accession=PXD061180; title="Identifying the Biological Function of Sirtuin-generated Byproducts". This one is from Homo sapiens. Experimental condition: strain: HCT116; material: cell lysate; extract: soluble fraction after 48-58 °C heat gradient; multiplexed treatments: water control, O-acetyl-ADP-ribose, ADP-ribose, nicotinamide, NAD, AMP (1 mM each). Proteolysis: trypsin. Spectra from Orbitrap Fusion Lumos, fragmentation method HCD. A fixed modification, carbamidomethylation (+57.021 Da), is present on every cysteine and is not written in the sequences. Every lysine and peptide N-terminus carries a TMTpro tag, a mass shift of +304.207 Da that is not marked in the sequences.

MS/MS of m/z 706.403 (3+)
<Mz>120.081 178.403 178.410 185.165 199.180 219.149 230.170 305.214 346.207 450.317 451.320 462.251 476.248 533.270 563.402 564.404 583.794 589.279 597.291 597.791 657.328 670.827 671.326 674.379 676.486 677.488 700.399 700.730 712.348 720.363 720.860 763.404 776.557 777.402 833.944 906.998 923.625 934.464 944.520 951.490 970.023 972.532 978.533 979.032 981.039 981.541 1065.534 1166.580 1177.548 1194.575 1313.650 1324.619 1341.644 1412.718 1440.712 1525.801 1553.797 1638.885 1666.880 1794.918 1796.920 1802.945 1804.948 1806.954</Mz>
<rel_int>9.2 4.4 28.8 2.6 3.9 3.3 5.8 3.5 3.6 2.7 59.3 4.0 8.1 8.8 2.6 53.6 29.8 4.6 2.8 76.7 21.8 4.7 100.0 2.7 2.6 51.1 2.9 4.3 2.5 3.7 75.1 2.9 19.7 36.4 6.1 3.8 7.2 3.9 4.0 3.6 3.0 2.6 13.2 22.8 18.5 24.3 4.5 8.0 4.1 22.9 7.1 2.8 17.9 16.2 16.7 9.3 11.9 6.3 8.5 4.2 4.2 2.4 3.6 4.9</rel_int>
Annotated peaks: 451.320 -> y1+ +K; 564.404 -> y2+ +I; 677.488 -> y3+ +L; 776.557 -> y4+ +V; 923.625 -> y5+ +F; 346.207 -> b3++ +RTE; 951.490 -> b5+ +ME; 476.248 -> b5++; 1065.534 -> b6+ +N; 533.270 -> b6++; 1194.575 -> b7+ +E; 597.791 -> b7++; 1341.644 -> b8+ +F; 671.326 -> b8++; 1440.712 -> b9+ +V; 720.860 -> b9++; 1553.797 -> b10+ +L; 777.402 -> b10++; 1666.880 -> b11+ +I; 833.944 -> b11++; 1638.885 -> y11-H2O+; 674.379 -> b3-NH3+; 934.464 -> b5-NH3+; 1177.548 -> b7-NH3+; 589.279 -> b7-NH3++; 1324.619 -> b8-NH3+; 712.348 -> b9-NH3++; 1166.580 -> a7+; 1313.650 -> a8+; 1412.718 -> a9+; 1525.801 -> a10+; 700.399 -> prec-H2O+++; 700.730 -> prec-NH3+++; 120.081 -> imm(F); 305.214 -> tag ion
Sequence: RTEMENEFVLIK, probability 99%
Modified residues: only the fixed ones | Theoretical neutral mass: 2116.1848 Da | Bond coverage: 8 of 11 | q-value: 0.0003 | Source protein: Keratin, type II cytoskeletal 8 (KRT8, P05787) | Residues: 186-197 | Species: Homo sapiens | Neutral mass: 2116.187 Da | Residues the ladder does not order: R1-E3, M4-E5